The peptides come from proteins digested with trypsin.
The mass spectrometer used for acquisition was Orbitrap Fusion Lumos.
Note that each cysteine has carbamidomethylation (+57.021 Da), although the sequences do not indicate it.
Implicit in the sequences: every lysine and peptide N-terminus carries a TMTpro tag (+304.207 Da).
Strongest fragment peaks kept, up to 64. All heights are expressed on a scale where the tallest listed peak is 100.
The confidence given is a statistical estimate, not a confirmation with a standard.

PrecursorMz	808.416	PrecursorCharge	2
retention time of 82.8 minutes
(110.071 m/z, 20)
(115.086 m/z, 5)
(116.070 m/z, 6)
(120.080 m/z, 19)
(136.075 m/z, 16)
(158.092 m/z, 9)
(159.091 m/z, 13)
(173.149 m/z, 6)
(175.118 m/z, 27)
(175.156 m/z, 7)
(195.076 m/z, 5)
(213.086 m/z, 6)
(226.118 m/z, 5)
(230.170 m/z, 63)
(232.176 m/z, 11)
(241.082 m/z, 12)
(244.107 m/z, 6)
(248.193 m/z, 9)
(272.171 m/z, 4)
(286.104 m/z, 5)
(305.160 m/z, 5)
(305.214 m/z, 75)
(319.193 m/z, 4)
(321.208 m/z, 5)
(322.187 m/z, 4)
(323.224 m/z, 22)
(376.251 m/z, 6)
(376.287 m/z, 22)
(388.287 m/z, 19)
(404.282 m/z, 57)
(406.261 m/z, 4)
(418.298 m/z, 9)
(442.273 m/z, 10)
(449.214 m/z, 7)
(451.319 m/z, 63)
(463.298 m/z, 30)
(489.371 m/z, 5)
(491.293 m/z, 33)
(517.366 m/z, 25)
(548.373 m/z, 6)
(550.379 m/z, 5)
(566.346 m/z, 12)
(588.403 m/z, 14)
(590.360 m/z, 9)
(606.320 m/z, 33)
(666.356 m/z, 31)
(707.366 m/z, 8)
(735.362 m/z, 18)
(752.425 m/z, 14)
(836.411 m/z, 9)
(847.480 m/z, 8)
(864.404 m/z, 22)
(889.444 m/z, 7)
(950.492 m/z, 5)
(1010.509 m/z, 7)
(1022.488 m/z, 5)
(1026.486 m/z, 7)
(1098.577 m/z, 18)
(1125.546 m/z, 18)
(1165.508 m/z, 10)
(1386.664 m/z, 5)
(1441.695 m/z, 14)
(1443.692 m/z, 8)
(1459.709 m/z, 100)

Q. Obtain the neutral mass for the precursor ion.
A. The calculation (m/z − 1.00728) × 2 returns 1614.817 Da.

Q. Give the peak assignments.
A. 305.214 [whole tag] | 451.319 [y1+] | 491.293 [b1+] | 606.320 [b2+] | 463.298 [a1+] | 864.404 [b4+] | 735.362 [b3+] | 1125.546 [y6+] | 752.425 [y3+] | 159.091 [imm(W)] | 566.346 [y2+] | 1165.508 [b6+] | 836.411 [a4+] | 707.366 [a3+] | 1010.509 [y5+]

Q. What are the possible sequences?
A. WDEEWDK [99%]

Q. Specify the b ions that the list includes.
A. b1, b2, b3, b4 and b6.

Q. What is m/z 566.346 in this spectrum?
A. m/z 566.346 is labelled y2+, which refers to the last 2 residues (DK), charge 1+.

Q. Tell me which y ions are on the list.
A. y1, y2, y3, y5 and y6.

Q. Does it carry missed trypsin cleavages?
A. There are none.